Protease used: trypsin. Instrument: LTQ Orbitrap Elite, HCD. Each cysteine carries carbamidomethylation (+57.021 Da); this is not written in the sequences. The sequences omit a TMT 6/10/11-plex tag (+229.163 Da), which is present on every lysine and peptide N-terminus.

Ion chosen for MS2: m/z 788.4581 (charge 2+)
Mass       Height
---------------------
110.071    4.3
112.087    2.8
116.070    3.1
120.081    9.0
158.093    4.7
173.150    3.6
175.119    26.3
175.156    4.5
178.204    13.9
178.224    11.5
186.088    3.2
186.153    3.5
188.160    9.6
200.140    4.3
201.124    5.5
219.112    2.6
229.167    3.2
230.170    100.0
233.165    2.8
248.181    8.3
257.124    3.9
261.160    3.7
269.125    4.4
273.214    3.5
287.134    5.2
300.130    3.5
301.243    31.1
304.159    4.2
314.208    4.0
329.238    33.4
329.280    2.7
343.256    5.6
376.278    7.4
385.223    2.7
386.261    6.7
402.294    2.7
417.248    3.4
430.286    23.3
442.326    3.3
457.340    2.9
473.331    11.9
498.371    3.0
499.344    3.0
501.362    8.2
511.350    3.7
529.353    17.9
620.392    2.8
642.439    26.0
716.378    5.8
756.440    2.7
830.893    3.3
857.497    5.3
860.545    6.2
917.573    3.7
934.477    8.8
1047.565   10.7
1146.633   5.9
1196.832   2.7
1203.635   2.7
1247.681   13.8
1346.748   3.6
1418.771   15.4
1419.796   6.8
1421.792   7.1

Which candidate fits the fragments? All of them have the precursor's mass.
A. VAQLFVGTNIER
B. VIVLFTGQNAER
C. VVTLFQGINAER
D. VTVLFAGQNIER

VTVLFAGQNIER, candidate D. Matching the b and y ions to the spectrum gives 5 for A, 5 for B, 9 for C and 14 for D.

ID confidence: very high, 99%
Fragment ions:
230.17,cleaved tag
329.24,b1
301.24,a1
175.12,y1
642.44,b4
430.29,b2
529.35,b3
1247.68,y11
1047.57,y9
120.08,F immonium
934.48,y8
501.36,a3
860.55,b6
1146.63,y10
716.38,y6
201.12,int TV
287.13,y2-NH3
158.09,y1-NH3
304.16,y2
314.21,int TVL
257.12,int AGQ
917.57,b7
511.35,b3-H2O
261.16,int LF
300.13,int GQN
417.25,y3
186.09,int GQ
233.17,int LF-CO
112.09,R-NH3 immonium
402.29,a2
219.11,int FA